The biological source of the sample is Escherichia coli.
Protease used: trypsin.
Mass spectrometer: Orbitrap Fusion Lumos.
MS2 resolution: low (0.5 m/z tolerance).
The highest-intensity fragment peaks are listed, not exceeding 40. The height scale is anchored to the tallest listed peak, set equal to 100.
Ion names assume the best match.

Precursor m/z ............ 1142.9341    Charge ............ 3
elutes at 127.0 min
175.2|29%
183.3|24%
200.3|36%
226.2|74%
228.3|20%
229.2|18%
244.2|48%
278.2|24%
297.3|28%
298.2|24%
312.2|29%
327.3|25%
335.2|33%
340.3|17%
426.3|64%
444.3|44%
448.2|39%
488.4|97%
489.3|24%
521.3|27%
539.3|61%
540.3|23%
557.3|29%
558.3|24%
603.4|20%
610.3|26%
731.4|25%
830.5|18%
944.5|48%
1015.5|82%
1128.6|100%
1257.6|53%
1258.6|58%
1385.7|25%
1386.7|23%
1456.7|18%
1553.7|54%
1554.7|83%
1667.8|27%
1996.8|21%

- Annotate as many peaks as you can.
  175.2 y1+
488.4 y4+
603.4 y5+
731.4 y6+
830.5 y7+
944.5 y8+
1015.5 y9+
1128.6 y10+
1257.6 y11+
1385.7 y12+
1456.7 y13+
1553.7 y14+
1667.8 y15+
1996.8 y18+
444.3 b4+
557.3 b5+
426.3 b4-H2O+
539.3 b5-H2O+
489.3 y4+ iso1
540.3 b5-H2O+ iso1
1386.7 y12+ iso1

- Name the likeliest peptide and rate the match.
  EADKLGYNLVVLDSQNNPAKELANVQDLTVR (secure)

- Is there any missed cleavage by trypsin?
  The number of missed sites is 2: after K4 and K20.

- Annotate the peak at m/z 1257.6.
  The ion y11+ accounts for m/z 1257.6: the last 11 residues (ELANVQDLTVR), charge 1+.